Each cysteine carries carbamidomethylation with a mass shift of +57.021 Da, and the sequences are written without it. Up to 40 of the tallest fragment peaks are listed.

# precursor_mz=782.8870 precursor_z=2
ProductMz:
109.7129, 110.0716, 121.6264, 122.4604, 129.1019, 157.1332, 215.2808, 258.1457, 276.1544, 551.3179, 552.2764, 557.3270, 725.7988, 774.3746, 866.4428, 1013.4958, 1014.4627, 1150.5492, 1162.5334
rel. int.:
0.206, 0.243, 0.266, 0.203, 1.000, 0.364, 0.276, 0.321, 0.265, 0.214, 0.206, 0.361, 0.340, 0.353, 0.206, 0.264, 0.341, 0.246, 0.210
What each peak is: 110.07 Imm-H; 129.10 y1-H2O; 157.13 a2; 258.15 y2-H2O; 276.15 y2; 551.32 y4; 552.28 b5; 774.37 precursor-NH3^2; 1013.50 y8; 1150.55 y9
Peptide call: ALTEHFADEFKEK - highly likely
PTMs: none | Precursor mass error: +1.6 ppm | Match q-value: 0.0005 | Protein: Uncharacterized protein (ASPBRDRAFT_671211, A0A1L9UPN0) | Protein's organism: Aspergillus brasiliensis

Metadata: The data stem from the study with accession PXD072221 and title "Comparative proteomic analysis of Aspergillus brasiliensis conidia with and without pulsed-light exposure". Sample: Aspergillus brasiliensis CBS 101740. Shotgun proteomics compared Aspergillus brasiliensis conidia exposed to a high-fluence pulsed-light treatment (xenon lamp) with untreated conidia, to assess molecular alterations such as oxidative damage. Four biological replicates per condition, label-free. Experimental condition: strain: CBS 101740; material: conidia; treatment: pulsed light; dose: 1.24 J/cm2. Digested with trypsin. Instrument: Q Exactive HF.